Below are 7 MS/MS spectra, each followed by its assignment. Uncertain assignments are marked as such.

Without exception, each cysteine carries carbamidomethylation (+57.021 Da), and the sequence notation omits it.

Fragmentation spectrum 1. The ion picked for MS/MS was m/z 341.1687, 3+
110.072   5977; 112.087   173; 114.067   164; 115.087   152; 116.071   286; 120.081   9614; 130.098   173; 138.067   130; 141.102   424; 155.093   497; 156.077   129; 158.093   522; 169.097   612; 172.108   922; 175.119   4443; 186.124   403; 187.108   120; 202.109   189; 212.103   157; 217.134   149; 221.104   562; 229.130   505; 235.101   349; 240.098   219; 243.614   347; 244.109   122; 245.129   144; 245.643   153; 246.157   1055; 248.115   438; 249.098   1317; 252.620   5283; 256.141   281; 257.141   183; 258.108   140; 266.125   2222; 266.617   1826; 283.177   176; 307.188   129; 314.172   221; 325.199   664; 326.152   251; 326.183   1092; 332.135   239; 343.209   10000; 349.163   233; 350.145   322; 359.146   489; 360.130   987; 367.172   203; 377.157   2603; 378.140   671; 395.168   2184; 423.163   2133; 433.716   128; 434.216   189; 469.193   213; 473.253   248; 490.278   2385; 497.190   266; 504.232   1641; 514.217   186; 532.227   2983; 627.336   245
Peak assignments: 175.12: y1 +R, 246.16: y2 +A, 343.21: y3 +P, 172.11: y3(2+), 490.28: y4 +F, 245.64: y4(2+), 627.34: y5 +H, 314.17: y5(2+), 266.13: b2 +HQ, 395.17: b3 +E, 532.23: b4 +H, 266.62: b4(2+), 158.09: y1-17, 229.13: y2-17, 325.20: y3-18, 326.18: y3-17, 473.25: y4-17, 433.72: y7-18(2+), 248.12: b2-18, 249.10: b2-17, 377.16: b3-18, 378.14: b3-17, 514.22: b4-18, 367.17: a3, 504.23: a4, 141.10: PA-28 internal, 169.10: PA internal, 217.13: FP-28 internal, 240.10: QE-18 internal, 245.13: FP internal, 258.11: QE internal, 110.07: immonium H, 112.09: immonium R-17, 120.08: immonium F
Peptide: HQEHFPAR
Probability: 99%
Bond coverage: 6 of 7; Observed mass: 1020.484 Da

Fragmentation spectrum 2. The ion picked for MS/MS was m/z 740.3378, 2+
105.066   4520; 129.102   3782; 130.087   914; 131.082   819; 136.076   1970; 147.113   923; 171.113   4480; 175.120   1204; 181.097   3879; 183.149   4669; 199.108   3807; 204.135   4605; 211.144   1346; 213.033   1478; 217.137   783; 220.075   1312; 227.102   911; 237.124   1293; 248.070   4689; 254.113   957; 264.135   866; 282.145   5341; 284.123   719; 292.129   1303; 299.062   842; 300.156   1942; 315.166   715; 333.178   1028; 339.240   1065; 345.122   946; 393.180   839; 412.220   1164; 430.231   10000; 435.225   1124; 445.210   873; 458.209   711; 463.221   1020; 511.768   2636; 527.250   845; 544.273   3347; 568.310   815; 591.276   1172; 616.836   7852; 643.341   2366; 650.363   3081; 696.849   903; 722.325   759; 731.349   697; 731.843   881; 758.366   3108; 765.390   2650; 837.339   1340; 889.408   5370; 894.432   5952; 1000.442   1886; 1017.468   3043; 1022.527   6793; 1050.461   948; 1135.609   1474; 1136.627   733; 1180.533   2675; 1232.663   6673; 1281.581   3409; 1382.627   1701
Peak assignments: 147.11: y1 +K, 204.14: y2 +G, 333.18: y3 +E, 430.23: y4 +P, 544.27: y5 +N, 643.34: y6 +V, 758.37: y7 +D, 889.41: y8 +M, 445.21: y8(2+), 1017.47: y9 +Q, 1180.53: y10 +Y, 1281.58: y11 +T, 1382.63: y12 +T, 199.11: b2 +PT, 300.16: b3 +T, 463.22: b4 +Y, 591.28: b5 +Q, 722.33: b6 +M, 837.34: b7 +D, 1050.46: b9 +VN, 129.10: y1-18, 130.09: y1-17, 315.17: y3-18, 412.22: y4-18, 527.25: y5-17, 1000.44: y9-17, 181.10: b2-18, 282.15: b3-18, 171.11: a2, 435.23: a4, 227.10: PE internal, 264.14: YQ-28 internal, 284.12: PEG internal, 292.13: YQ internal, 393.18: TYQ internal, 136.08: immonium Y
Peptide: PTTYQMDVNPEGK
Probability: 90%
Bond coverage: 12 of 12; Observed mass: 1478.661 Da
Another precursor seems to contribute: SCPIKEDSFLQR, 2+, precursor 740.37. Ions: 175.12: y1, 248.07: b2, 345.12: b3, 458.21: b4, 650.36: y5, 765.39: y6, 894.43: y7, 1022.53: y8, 1135.61: y9, 1232.66: y10

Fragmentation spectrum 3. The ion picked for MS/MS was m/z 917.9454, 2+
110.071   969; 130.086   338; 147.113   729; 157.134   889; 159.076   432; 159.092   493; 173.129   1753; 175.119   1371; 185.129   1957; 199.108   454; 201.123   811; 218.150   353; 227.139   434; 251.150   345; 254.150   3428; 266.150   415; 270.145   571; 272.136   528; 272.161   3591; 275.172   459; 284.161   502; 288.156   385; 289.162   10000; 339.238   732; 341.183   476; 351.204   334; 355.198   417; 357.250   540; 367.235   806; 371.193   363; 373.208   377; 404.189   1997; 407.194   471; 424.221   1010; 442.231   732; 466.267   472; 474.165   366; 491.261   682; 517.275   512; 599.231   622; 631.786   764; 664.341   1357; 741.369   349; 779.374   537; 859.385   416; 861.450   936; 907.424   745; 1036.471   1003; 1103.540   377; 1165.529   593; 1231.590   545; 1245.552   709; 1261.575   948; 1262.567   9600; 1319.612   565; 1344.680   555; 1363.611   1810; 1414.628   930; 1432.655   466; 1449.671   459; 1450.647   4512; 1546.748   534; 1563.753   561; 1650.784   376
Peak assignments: 175.12: y1 +R, 289.16: y2 +N, 404.19: y3 +N(+0.98), 517.28: y4 +I, 664.34: y5 +F, 779.37: y6 +D, 907.42: y7 +Q, 1036.47: y8 +E, 1262.57: y10 +PE, 631.79: y10(2+), 1363.61: y11 +T, 1450.65: y12 +S, 185.13: b2 +LA, 272.16: b3 +S, 272.14: y2-17, 1245.55: y10-17, 254.15: b3-18, 367.24: b4-18, 157.13: a2, 159.08: AS internal, 173.13: SI-28 internal, 199.11: TP internal, 201.12: SI internal, 270.15: SIS-18 internal, 288.16: SIS internal, 599.23: PEEQD internal
Peptide: LASISTPEEQDFIN(+0.98)NR
Probability: 99%
Bond coverage: 13 of 15; Observed mass: 1833.876 Da

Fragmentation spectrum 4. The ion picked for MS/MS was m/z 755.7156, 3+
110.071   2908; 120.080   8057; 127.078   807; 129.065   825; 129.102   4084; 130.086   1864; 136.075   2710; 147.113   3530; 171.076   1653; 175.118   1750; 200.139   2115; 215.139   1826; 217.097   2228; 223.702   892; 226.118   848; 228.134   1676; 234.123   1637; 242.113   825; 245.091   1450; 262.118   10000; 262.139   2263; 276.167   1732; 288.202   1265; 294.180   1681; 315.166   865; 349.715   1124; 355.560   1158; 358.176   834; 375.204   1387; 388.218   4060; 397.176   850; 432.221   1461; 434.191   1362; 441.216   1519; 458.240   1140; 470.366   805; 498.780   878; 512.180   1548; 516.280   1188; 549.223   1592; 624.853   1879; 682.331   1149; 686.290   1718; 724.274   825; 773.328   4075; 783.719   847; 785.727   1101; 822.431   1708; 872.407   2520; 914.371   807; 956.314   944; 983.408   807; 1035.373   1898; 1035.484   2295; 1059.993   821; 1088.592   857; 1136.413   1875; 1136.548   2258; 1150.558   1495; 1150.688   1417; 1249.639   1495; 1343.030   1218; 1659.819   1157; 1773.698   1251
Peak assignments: 147.11: y1 +K, 262.14: y2 +D, 434.19: y4 +GD, 549.22: y5 +D, 129.10: y1-18, 130.09: y1-17, 375.20: FNL internal, 110.07: immonium H, 120.08: immonium F, 136.08: immonium Y
Peptide: FQLPIRFNLTYVSHDGDDK
Probability: 60%
Other candidates: something unlisted (40%)
Observed mass: 2264.125 Da

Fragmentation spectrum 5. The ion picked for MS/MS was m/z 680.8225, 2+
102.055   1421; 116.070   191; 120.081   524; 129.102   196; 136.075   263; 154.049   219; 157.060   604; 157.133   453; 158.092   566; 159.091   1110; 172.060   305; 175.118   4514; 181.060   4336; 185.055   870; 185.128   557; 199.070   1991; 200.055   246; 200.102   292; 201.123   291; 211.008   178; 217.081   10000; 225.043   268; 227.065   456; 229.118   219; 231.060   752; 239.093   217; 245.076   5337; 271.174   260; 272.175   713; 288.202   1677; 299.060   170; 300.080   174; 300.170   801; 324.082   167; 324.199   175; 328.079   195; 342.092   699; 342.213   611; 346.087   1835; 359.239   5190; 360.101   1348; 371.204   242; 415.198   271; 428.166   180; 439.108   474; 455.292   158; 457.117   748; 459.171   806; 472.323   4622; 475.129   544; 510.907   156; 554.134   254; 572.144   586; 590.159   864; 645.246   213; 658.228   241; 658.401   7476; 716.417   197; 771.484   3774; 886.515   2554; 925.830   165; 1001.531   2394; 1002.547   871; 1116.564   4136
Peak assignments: 175.12: y1 +R, 288.20: y2 +L, 359.24: y3 +A, 472.32: y4 +I, 658.40: y5 +W, 771.48: y6 +L, 886.52: y7 +D, 1001.53: y8 +D, 1116.56: y9 +D, 245.08: b2 +DE, 360.10: b3 +D, 475.13: b4 +D, 590.16: b5 +D, 158.09: y1-17, 271.17: y2-17, 342.21: y3-17, 455.29: y4-17, 227.07: b2-18, 342.09: b3-18, 457.12: b4-18, 572.14: b5-18, 217.08: a2, 157.13: IA-28 internal, 185.13: IA internal, 201.12: DL-28 internal, 229.12: DL internal, 231.06: DD internal, 272.18: LW-28 internal, 300.17: LW internal, 346.09: DDD internal, 371.20: WIA internal, 415.20: DLW internal, 459.17: DDDL internal, 102.06: immonium E, 159.09: immonium W
Peptide: DEDDDLWIALR
Probability: 99%
Bond coverage: 9 of 10; Observed mass: 1359.630 Da

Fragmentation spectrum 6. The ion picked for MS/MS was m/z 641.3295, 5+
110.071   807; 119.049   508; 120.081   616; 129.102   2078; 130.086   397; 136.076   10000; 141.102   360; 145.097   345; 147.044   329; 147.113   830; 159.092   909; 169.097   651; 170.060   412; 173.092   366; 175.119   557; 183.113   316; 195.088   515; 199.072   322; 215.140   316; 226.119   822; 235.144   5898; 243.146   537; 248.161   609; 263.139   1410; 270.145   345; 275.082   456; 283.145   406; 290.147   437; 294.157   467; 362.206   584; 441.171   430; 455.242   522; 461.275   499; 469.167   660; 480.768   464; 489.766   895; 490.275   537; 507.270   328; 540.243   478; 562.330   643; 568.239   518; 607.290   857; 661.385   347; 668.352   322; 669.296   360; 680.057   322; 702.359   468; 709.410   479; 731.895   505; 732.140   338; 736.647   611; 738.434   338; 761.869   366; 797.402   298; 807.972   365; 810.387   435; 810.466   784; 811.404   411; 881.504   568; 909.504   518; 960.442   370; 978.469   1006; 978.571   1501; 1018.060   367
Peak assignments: 147.11: y1 +K, 248.16: y2 +T, 362.21: y3 +N, 461.28: y4 +V, 562.33: y5 +T, 489.77: y9(2+), 263.14: b2 +YV, 129.10: y1-18, 130.09: y1-17, 173.09: y3-17(2+), 480.77: y9-18(2+), 235.14: a2, 141.10: PA-28 internal, 169.10: PA internal, 195.09: GH internal, 215.14: LT internal, 243.15: NK internal, 270.15: PAT internal, 275.08: NC internal, 294.16: GHV internal, 110.07: immonium H, 120.08: immonium F, 136.08: immonium Y
Peptide: YVNCGHVTAYGPGLTHGVVNKPATFTVNTK
Probability: 60%
Other candidates: something unlisted (40%)
Observed mass: 3201.611 Da

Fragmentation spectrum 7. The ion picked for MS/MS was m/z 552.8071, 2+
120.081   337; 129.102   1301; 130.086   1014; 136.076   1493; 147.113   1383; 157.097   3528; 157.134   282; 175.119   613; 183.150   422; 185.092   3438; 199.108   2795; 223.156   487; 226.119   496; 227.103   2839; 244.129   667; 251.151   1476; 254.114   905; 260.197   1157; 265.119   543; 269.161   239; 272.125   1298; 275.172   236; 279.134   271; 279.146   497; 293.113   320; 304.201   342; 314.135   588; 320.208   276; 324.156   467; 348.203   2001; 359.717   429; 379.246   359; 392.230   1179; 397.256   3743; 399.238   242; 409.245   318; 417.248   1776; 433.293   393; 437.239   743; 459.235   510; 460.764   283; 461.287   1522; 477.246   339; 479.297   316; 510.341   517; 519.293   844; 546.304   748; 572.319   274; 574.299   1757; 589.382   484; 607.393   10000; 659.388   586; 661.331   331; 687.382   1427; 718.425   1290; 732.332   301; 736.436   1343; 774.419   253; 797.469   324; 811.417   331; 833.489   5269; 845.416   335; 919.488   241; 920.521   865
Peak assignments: 147.11: y1 +K, 260.20: y2 +I, 397.26: y3 +H, 510.34: y4 +I, 607.39: y5 +P, 304.20: y5(2+), 736.44: y6 +E, 833.49: y7 +P, 417.25: y7(2+), 157.10: b1 +(+43.01)-L, 272.13: b2 +D, 845.42: b7, 130.09: y1-17, 379.25: y3-18, 718.43: y6-18, 359.72: y6-18(2+), 254.11: b2-18, 129.10: a1, 244.13: a2, 199.11: PE-28 internal, 223.16: IH-28 internal, 227.10: PE internal, 251.15: IH internal, 324.16: PEP internal, 348.20: PIH internal, 437.24: PEPI internal, 461.29: PIHI internal, 477.25: EPIH internal, 574.30: PEPIH internal, 687.38: PEPIHI internal
Peptide: (+43.01)-LDPEPIHIK
Probability: 99%
Bond coverage: 8 of 8; Observed mass: 1103.600 Da

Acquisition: The sample originates from Homo sapiens. Fragmentation used: HCD.